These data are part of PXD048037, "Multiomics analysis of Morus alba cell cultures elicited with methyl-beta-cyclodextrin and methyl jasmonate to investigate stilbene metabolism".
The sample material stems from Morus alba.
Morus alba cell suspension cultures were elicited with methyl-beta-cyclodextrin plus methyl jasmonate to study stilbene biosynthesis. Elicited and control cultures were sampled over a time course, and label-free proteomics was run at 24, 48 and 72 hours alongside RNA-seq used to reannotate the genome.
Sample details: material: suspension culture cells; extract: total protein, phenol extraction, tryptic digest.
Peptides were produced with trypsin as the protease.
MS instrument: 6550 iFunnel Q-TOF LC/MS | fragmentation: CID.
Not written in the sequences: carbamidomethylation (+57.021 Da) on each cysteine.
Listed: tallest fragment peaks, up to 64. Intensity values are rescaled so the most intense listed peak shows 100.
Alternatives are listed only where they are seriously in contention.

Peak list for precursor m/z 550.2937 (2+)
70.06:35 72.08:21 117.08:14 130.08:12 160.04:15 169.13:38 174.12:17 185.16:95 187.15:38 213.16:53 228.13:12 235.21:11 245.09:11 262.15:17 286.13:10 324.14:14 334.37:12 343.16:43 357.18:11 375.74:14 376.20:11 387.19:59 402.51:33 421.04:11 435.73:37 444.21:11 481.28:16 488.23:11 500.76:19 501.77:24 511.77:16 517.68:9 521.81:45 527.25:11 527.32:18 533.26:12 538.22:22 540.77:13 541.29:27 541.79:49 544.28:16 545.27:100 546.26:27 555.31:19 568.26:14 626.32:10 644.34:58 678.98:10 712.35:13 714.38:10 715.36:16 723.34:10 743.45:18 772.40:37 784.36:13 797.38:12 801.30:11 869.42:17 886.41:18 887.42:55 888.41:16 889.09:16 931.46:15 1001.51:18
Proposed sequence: VLDGAVGTPDR (99%)
Modified residues: none | Calculated mass: 1098.5669 Da | Error: +5.4 ppm | Intensity explained: 44% | Bond coverage: 7 of 10 | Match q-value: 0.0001 | From protein: Poly(RC)-binding protein 3 (L484_005636, W9SIR6) | Residues whose order the peaks leave open: G7-T8, P9-R11
Matched peaks: 70.06: immonium P, 72.08: immonium V, 185.16: a2, 213.16: b2, 387.19: y3, 444.21: y9++, 500.76: y10++, 527.25: y5-H2O, 527.32: a6, 541.29: prec-H2O++, 545.27: y5, 555.31: b6, 626.32: y6-H2O, 644.34: y6, 715.36: y7, 772.40: y8, 869.42: y9-H2O, 887.42: y9